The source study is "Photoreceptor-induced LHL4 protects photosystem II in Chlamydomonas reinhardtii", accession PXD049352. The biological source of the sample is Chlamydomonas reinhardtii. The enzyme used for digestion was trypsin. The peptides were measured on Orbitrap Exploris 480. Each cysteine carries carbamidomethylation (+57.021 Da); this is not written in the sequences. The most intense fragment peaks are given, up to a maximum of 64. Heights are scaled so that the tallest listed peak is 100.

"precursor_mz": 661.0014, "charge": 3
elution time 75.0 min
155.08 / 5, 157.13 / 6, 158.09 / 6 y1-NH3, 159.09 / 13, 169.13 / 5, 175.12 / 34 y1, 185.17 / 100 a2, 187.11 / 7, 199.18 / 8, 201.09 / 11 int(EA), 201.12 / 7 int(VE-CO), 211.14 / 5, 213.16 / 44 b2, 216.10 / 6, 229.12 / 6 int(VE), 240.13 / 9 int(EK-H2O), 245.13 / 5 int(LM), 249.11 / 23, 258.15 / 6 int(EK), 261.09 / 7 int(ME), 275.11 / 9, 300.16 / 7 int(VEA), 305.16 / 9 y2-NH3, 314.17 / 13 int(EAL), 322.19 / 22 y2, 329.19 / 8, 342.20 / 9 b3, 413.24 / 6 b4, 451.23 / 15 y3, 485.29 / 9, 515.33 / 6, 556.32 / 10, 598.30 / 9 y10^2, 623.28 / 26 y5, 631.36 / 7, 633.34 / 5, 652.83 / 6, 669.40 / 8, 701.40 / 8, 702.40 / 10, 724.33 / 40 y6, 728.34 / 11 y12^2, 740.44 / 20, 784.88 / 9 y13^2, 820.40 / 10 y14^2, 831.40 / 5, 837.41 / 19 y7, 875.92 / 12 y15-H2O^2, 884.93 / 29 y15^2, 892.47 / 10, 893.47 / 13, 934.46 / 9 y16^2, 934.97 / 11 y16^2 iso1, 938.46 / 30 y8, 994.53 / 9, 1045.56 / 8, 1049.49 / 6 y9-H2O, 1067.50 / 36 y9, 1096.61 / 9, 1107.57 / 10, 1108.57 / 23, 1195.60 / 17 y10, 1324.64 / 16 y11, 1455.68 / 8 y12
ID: IVEALMEKETLTGDEFR [99%]
PTMs: none
Elemental formula: C86H141N21O30S
Error: -2.5 ppm
Explained intensity: 69%
Bond coverage: 15 of 16
Protein match: AAA+ ATPase domain-containing protein (CHLRE_17g720050v5, A8J6C7)
Residues: 637-653
Residues whose order the peaks leave open: G13-D14